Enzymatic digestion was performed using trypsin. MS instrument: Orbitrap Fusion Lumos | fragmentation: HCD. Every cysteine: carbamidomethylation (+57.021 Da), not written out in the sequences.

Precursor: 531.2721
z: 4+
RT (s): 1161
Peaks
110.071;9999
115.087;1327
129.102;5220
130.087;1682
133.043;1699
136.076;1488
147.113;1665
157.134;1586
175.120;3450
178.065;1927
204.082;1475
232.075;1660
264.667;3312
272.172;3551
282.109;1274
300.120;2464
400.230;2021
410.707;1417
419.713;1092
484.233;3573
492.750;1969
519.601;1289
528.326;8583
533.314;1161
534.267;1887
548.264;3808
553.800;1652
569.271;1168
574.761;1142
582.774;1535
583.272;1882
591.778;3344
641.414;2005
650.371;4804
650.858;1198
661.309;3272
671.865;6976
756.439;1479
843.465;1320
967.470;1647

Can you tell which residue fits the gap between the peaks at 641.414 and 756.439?
With a residue mass of 115.027, aspartate (D) matches the gap of 115.025.

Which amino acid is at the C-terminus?
It is lysine (K).

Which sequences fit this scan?
* HLRDQSTEQSPSDLPQRK	99%

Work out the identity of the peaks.
y1: 147.113
y4: 528.326
y4(2+): 264.667
y5: 641.414
y6: 756.439
y7: 843.465
y14(3+): 534.267
b7(2+): 419.713
b8: 967.470
b8(2+): 484.233
b9(2+): 548.264
b10(2+): 591.778
y1-H2O: 129.102
y1-NH3: 130.087
b7-H2O(2+): 410.707
b10-H2O(2+): 582.774
b10-NH3(2+): 583.272
PSD-H2O internal: 282.109
PSD internal: 300.120
imm H: 110.071

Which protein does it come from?
Deubiquitinating protein VCPIP1 (VCPIP1, Q96JH7), residues 1123 to 1140.

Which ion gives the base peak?
m/z 110.071, ion imm H, the immonium ion of histidine.

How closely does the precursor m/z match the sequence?
The theoretical m/z is 531.2713, which gives an error of +1.4 ppm.